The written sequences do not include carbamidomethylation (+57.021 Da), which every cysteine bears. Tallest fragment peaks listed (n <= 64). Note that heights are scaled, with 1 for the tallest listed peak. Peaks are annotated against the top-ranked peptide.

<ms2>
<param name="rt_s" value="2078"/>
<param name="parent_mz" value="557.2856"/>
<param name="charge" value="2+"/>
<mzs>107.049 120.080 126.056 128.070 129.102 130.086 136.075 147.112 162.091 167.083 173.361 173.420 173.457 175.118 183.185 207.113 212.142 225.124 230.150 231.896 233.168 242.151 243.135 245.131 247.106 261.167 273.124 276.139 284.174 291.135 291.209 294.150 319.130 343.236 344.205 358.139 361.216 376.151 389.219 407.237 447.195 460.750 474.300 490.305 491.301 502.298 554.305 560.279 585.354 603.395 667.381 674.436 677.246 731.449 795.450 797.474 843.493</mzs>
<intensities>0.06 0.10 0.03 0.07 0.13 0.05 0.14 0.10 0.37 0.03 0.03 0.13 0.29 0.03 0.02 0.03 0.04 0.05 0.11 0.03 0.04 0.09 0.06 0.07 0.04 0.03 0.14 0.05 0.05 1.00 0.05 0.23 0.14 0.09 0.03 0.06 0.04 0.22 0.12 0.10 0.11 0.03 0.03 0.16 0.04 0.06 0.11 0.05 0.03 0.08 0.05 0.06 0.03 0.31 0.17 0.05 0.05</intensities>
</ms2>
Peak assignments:
* 147.112 = y(1) +K
* 294.150 = y(2) +M(ox)
* 407.237 = y(3) +L
* 554.305 = y(4) +F
* 667.381 = y(5) +I
* 795.450 = y(7) +GA
* 319.130 = b(2) +(+26)-EY
* 376.151 = b(3) +G
* 447.195 = b(4) +A
* 560.279 = b(5) +I
* 129.102 = y(1)-18
* 130.086 = y(1)-17
* 230.150 = y(2)-64
* 276.139 = y(2)-18
* 343.236 = y(3)-64
* 490.305 = y(4)-64
* 731.449 = y(7)-64
* 358.139 = b(3)-18
* 128.070 = a(1)
* 291.135 = a(2)
* 242.151 = int(GAI)
* 389.219 = int(GAIF)
* 120.080 = immonium F
* 136.075 = immonium Y
ID: (+26)-EYGAIFLM(ox)K, highly likely, 90%
Theoretical neutral mass: 1112.5576 Da | Precursor error: -0.9 ppm | Explained intensity: 64% | Bonds covered: 7 of 8 | From protein: Aspartate--ammonia ligase (asnA, P58824) | Residues: 194-202 | Precursor neutral mass: 1112.557 Da | Residues the ladder does not order: E1-Y2

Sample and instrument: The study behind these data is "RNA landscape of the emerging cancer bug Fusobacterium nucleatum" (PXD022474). Sample from Fusobacterium nucleatum subsp. nucleatum ATCC 23726. Sample details: strain: ATCC 23726. Proteolytic enzyme: trypsin. Fragmentation was carried out by HCD, with Orbitrap Fusion as the instrument.